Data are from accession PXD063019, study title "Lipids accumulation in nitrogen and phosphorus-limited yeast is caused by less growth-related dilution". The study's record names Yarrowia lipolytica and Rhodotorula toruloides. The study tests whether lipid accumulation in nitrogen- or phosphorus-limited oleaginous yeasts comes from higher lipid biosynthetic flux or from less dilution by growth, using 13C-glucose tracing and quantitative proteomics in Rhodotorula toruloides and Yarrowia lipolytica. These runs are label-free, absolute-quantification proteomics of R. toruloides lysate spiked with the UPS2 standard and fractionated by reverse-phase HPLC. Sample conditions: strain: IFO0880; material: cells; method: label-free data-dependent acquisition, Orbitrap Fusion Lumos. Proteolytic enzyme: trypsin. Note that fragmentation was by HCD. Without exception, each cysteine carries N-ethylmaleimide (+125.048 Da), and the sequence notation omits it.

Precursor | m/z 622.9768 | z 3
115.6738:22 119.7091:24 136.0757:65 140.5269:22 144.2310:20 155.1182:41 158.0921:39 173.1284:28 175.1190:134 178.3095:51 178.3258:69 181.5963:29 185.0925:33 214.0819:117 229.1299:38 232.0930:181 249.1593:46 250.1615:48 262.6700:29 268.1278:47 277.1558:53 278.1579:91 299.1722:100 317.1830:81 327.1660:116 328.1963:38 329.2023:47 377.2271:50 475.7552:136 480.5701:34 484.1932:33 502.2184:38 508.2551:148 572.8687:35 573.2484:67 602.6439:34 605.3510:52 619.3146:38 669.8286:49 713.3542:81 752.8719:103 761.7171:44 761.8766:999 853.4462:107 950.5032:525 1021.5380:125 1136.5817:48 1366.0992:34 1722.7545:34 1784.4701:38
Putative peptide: SGSIPSTTDAPPTSHGQVK
Est. probability: 0.99
Alternatives: none in contention
Chemical formula: C78H127N23O30; Monoisotopic mass: 1865.9119 Da; Cleavages seen: 9 of 18; Precursor neutral mass: 1865.909 Da; Order taken from the database: S1-S3, P12-K19
Identified fragments:
115.6738 22 ?
119.7091 24 ?
136.0757 65 ?
140.5269 22 ?
144.2310 20 ?
155.1182 41 ?
158.0921 39 ?
173.1284 28 ?
175.1190 134 ?
178.3095 51 ?
178.3258 69 ?
181.5963 29 ?
185.0925 33 PS internal
214.0819 117 b3-H2O+
229.1299 38 ?
232.0930 181 b3+
249.1593 46 ?
250.1615 48 ?
262.6700 29 ?
268.1278 47 ?
277.1558 53 ?
278.1579 91 ?
299.1722 100 ?
317.1830 81 ?
327.1660 116 b4-H2O+
328.1963 38 ?
329.2023 47 ?
377.2271 50 ?
475.7552 136 y9++
480.5701 34 ?
484.1932 33 ?
502.2184 38 ?
508.2551 148 ?
572.8687 35 ?
573.2484 67 PSTTDA internal
602.6439 34 ?
605.3510 52 ?
619.3146 38 y12++
669.8286 49 y13++
713.3542 81 y14++
752.8719 103 y15-H2O++
761.7171 44 ?
761.8766 999 y15++
853.4462 107 y8+
950.5032 525 y9+
1021.5380 125 y10+
1136.5817 48 y11+
1366.0992 34 ?
1722.7545 34 ?
1784.4701 38 ?